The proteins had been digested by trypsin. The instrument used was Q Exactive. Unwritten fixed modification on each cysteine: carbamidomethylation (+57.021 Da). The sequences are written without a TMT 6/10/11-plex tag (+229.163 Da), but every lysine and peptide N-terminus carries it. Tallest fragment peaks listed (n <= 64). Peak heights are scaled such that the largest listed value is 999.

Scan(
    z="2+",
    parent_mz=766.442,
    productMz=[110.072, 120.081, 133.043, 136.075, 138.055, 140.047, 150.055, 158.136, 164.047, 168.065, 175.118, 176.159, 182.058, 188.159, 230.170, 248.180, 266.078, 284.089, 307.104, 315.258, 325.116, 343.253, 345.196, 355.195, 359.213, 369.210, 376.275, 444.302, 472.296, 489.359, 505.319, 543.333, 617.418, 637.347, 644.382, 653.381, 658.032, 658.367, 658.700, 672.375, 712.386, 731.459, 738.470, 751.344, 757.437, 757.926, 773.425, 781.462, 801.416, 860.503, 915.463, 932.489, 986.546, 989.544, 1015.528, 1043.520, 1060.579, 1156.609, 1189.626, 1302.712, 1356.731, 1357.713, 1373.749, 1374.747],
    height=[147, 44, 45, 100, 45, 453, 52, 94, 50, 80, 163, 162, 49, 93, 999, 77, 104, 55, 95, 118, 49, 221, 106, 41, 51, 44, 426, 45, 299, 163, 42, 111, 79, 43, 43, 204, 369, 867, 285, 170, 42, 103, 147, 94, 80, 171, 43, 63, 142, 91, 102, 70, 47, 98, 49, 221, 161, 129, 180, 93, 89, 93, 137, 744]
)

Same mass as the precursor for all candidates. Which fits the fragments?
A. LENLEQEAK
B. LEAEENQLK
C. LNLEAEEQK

B, that is, LEAEENQLK. How many b and y ions does each candidate match? 6 for A, 16 for B and 4 for C.

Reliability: 0.99
Labelled peaks: intact tag = 230.170, a1 = 315.258, b1 = 343.253, y1 = 376.275, a2 = 444.302, b2 = 472.296, y2 = 489.359, b3 = 543.333, y3 = 617.418, a4 = 644.382, b4 = 672.375, y4 = 731.459, parent-H2O(2+) = 757.437, parent-NH3(2+) = 757.926, a5 = 773.425, b5 = 801.416, y5 = 860.503, b6 = 915.463, y6 = 989.544, a7 = 1015.528, b7 = 1043.520, y7 = 1060.579, b8 = 1156.609, y8 = 1189.626